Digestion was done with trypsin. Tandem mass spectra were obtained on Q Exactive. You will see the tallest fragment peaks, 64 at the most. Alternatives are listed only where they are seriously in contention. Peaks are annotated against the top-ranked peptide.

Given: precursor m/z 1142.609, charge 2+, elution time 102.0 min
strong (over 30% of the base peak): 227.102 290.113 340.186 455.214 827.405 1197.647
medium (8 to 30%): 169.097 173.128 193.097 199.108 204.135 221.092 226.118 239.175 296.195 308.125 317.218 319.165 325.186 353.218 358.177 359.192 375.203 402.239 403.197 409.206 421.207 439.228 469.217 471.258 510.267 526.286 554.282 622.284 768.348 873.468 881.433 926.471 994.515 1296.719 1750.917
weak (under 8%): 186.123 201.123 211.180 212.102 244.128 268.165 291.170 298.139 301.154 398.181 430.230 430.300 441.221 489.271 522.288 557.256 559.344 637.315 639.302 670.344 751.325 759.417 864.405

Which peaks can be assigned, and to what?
{"y(2) +GK": 204.135, "y(3) +L": 317.218, "y(4) +L": 430.300, "y(5) +E": 559.344, "y(7) +AE": 759.417, "y(11)": 1197.647, "y(12) +V": 1296.719, "y(16)": 1750.917, "b(4)": 421.207, "b(8)": 873.468, "y(2)-H2O": 186.123, "b(4)-H2O": 403.197, "int(GYS-H2O)": 290.113, "int(GYS)": 308.125, "int(VPQ)": 325.186, "int(LPE)": 340.186, "int(PQVN)": 439.228, "int(PELD)": 455.214, "int(PQVNA)": 510.267, "int(PELDV)": 554.282}

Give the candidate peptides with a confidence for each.
IGYSLPELDVPQVNAEELLGK
Confidence in the match: 0.99
Competing matches: -

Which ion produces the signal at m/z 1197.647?
What appears at m/z 1197.647 is y(11), namely the last 11 residues (PQVNAEELLGK), charge 1+.

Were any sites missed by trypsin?
No missed cleavages.